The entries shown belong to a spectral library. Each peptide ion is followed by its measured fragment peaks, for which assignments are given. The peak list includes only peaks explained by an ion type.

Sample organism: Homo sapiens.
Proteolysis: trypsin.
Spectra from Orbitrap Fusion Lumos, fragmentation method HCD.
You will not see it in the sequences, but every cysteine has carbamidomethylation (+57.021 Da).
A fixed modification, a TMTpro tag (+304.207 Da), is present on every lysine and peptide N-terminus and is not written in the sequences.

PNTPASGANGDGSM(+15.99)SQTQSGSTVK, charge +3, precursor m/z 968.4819
216.098 (0.15) [int(NT)], 317.146 (0.13) [int(SQT)], 451.320 (1.00) [y(1)], 516.311 (0.37) [b(2)]
550.389 (0.39) [y(2)], 589.364 (0.14) [a(3)], 617.359 (0.79) [b(3)], 651.437 (0.35) [y(3)]
738.467 (0.30) [y(4)], 785.447 (0.42) [b(5)], 795.490 (0.58) [y(5)], 864.513 (0.15) [y(6)-H2O]
872.480 (0.27) [b(6)], 882.522 (0.80) [y(6)], 929.498 (0.13) [b(7)], 972.541 (0.11) [a(8)]
993.554 (0.16) [y(7)-NH3], 1000.537 (0.29) [b(8)], 1010.579 (0.34) [y(7)], 1111.628 (0.42) [y(8)]
1114.580 (0.31) [b(9)], 1286.630 (0.12) [b(11)], 1287.630 (0.16) [b(11) M+1], 1430.686 (0.14) [b(13)]
Est. probability: 0.99

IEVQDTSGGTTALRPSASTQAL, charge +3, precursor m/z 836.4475
203.139 (0.25) [y(2)], 230.113 (0.16) [int(TQ)], 244.093 (0.20) [int(QD)], 418.299 (0.34) [b(1)]
547.341 (1.00) [b(2)], 646.410 (0.97) [b(3)], 774.398 (0.14) [y(8)], 774.468 (0.48) [b(4)]
867.470 (0.54) [b(14)++], 867.972 (0.76) [b(14)++ M+1], 889.494 (0.66) [b(5)], 930.499 (0.25) [y(9)]
990.541 (0.24) [b(6)], 1043.582 (0.22) [y(10)], 1080.566 (0.30) [b(19)-NH3++], 1114.616 (0.17) [y(11)]
1115.620 (0.19) [y(11) M+1], 1215.665 (0.22) [y(12)], 1430.757 (0.15) [y(15)], 1431.759 (0.18) [y(15) M+1]
Est. probability: 0.99